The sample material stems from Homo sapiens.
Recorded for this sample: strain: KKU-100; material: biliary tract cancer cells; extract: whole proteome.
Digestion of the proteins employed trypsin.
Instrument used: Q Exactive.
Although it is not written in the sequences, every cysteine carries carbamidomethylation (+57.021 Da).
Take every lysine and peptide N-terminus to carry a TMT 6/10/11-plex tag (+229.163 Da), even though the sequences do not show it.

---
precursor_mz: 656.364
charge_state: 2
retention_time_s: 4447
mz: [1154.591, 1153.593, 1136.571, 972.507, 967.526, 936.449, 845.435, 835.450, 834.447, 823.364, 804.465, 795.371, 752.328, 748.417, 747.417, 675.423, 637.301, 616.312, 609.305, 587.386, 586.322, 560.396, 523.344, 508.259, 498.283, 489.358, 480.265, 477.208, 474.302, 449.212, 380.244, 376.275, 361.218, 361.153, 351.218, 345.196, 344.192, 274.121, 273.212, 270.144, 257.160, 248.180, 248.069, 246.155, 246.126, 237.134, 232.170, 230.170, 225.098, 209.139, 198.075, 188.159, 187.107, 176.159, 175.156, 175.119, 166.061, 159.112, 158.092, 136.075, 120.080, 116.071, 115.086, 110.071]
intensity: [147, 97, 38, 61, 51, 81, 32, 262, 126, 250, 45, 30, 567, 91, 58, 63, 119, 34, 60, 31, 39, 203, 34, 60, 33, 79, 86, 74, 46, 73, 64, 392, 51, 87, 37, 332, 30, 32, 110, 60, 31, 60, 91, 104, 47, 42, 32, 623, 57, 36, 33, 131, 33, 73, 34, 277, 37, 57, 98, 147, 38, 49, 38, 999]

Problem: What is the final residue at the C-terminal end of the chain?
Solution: Lysine (K).

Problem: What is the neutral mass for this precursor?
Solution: Subtract 1.00728 from the m/z and multiply the result by 2: 1310.713 Da.

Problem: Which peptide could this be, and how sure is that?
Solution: DYEN(+0.98)AIK (prob. 0.99)

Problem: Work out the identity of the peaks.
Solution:
y1+ +K 376.275
y2+ +I 489.358
y3+ +A 560.396
y4+ +N(+0.98) 675.423
y5+ +E 804.465
y6+ +Y 967.526
b1+ +D 345.196
b2+ +Y 508.259
b3+ +E 637.301
b4+ +N(+0.98) 752.328
b5+ +A 823.364
b6+ +I 936.449
a2+ 480.265
a3+ 609.305
a5+ 795.371
imm Y 136.075
whole tag 230.170